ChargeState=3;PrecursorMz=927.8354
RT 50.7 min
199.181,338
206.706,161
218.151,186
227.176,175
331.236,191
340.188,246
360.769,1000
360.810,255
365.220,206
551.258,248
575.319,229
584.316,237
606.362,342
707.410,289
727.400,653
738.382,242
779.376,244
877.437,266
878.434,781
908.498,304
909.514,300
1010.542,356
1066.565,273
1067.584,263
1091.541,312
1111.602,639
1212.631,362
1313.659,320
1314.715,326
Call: IINKEEPIETVTTTTTTTTTAAVAFK
Match probability: 0.90
Modifications: none | Elemental formula: C122H205N29O44 | Calculated monoisotopic mass: 2780.4695 Da | Mass error: +5.3 ppm | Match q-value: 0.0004 | Neutral mass: 2780.484 Da | Residues the ladder does not order: N3-E6, P7-E9, V11-T14, A21-V23, A24-K26
What each peak is: 199.181 a2 | 227.176 b2 | 340.188 int. EPI | 365.220 y3 | 575.319 b10-H2O^2+ | 584.316 b10^2+ | 606.362 y6 | 707.410 y7 | 727.400 b6 | 909.514 y9 | 1010.542 y10 | 1066.565 b9 | 1111.602 y11 | 1212.631 y12

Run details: organism=Dictyostelium discoideum. Digest: trypsin. Tandem mass spectra were obtained on Q Exactive by means of HCD fragmentation.